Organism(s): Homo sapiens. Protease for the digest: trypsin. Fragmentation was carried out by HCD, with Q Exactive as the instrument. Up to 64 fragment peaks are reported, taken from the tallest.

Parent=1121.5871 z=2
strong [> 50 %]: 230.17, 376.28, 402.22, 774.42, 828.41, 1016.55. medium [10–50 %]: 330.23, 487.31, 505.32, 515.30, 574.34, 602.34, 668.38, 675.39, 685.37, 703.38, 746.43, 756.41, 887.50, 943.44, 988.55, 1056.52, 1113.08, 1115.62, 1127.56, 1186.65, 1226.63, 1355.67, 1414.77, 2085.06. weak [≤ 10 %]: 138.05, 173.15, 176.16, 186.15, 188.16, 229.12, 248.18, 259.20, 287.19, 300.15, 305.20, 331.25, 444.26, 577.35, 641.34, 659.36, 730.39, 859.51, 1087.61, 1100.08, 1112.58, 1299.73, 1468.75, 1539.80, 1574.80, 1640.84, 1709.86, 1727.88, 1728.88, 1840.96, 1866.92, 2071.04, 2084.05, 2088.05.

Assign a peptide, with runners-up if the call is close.
(tmt)-GDLSTALEVAIDC(cam)YEK(tmt)
Chance of being right: 99%

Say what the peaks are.
int. DL (229.12) | whole tag (230.17) | a1 (259.20) | b1 (287.19) | int. EVA (300.15) | y1 (376.28) | b2 (402.22) | a3 (487.31) | y2 (505.32) | b3 (515.30) | a4 (574.34) | b4 (602.34) | y3 (668.38) | a5 (675.39) | b5-H2O (685.37) | b5 (703.38) | a6 (746.43) | b6-H2O (756.41) | b6 (774.42) | y4 (828.41) | a7 (859.51) | b7 (887.50) | y5 (943.44) | a8 (988.55) | b8 (1016.55) | y6 (1056.52) | prec-H2O 2+ (1112.58) | prec-NH3 2+ (1113.08) | b9 (1115.62) | y7 (1127.56) | b10 (1186.65) | y8 (1226.63) | b11 (1299.73) | y9 (1355.67) | b12 (1414.77) | y10 (1468.75) | y11 (1539.80) | b13 (1574.80) | y12 (1640.84) | y13-H2O (1709.86) | y13 (1727.88) | y13 iso1 (1728.88) | y14 (1840.96) | b15 (1866.92)